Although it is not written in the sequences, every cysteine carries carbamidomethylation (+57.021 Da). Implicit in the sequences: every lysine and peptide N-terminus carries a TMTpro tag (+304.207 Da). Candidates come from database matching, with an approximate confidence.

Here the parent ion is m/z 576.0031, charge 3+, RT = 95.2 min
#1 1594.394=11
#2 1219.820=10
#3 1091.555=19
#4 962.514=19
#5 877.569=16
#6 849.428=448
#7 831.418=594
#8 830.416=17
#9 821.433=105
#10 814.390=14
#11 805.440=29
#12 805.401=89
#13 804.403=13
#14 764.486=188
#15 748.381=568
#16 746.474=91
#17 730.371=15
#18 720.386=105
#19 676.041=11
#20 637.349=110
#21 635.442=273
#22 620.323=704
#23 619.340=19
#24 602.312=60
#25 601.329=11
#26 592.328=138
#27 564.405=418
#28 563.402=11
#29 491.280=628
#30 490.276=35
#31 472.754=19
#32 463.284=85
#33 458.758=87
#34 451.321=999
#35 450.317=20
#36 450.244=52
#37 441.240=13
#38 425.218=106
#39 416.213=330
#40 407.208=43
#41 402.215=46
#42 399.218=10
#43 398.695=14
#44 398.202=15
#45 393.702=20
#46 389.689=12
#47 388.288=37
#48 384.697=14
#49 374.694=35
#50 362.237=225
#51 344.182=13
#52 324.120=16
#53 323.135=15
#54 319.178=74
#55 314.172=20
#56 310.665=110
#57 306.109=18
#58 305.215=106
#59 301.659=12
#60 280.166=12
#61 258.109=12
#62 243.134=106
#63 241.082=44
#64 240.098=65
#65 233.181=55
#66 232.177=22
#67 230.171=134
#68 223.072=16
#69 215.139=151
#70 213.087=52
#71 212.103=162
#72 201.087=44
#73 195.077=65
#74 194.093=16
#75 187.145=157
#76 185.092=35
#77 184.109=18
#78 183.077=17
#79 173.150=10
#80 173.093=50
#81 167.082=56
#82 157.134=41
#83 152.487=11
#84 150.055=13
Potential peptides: {"GEEQTIEALK": "99%"}
Formula: C63[13C]14H130N14[15N]4O25; Calculated monoisotopic mass: 1724.9806 Da; Mass error: +4.0 ppm; Explained intensity: 74%; Cleavages seen: 9 of 9; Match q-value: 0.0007; Protein: Microtubule-associated protein (Map2, A0A8I6GHK9); Residues: 647-656; Observed mass: 1724.987 Da
What each peak is: [(173.093, "internal-EA-CO"), (183.077, "internal-EA-H2O"), (187.145, "internal-TI-CO"), (201.087, "internal-EA"), (215.139, "internal-TI"), (240.098, "internal-EQ-H2O"), (243.134, "internal-IE"), (258.109, "internal-EQ"), (305.215, "intact tag"), (314.172, "internal-IEA"), (344.182, "internal-TIE"), (362.237, "b1"), (451.321, "y1"), (463.284, "a2"), (491.280, "b2"), (564.405, "y2"), (592.328, "a3"), (602.312, "b3-H2O"), (620.323, "b3"), (635.442, "y3"), (720.386, "a4"), (730.371, "b4-H2O"), (746.474, "y4-H2O"), (748.381, "b4"), (764.486, "y4"), (821.433, "a5"), (831.418, "b5-H2O"), (849.428, "b5"), (877.569, "y5"), (962.514, "b6"), (1091.555, "b7")]

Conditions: Organism of origin: Rattus norvegicus. Experimental condition: material: whole brain. Protease used: trypsin. Fragmentation by HCD; spectra measured on Orbitrap Fusion.